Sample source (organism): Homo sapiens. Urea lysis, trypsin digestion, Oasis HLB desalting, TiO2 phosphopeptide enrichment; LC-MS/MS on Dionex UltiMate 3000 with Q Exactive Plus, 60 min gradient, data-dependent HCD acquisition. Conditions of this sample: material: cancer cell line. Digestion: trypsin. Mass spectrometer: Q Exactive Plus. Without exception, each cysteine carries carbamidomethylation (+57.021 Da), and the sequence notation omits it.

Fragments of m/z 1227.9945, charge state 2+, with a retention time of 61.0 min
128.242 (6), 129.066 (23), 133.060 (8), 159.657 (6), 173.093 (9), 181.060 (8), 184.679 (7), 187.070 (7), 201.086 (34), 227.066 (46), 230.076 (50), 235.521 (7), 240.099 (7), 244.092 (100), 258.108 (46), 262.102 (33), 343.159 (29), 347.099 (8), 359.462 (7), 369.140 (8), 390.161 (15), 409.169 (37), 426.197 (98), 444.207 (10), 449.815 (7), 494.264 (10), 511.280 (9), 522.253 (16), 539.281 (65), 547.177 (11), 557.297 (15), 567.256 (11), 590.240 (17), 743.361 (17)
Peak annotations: 133.06 y1; 262.10 y2; 390.16 y4; 590.24 y6; 230.08 b2; 343.16 b3; 444.21 b4; 557.30 b5; 743.36 b6; 244.09 y2-H2O; 426.20 b4-H2O; 539.28 b5-H2O; 129.07 AG internal; 173.09 AE-CO internal; 187.07 GE internal; 201.09 AE internal; 240.10 AGE-H2O internal; 258.11 AGE internal; 347.10 CDA internal
Suggested sequence: DNLTLWTSDSAGEECDAAEGAEN
Reliability: 90%
Mods: only the fixed ones
Theoretical neutral mass: 2453.9765 Da
Precursor mass error: -0.8 ppm
Intensity explained: 75%
Backbone bonds with an ion: 9 of 22
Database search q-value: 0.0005
Protein match: 14-3-3 protein theta (YWHAQ, P27348)
Residues: 223-245
Protein's organism: Homo sapiens
Neutral mass: 2453.974 Da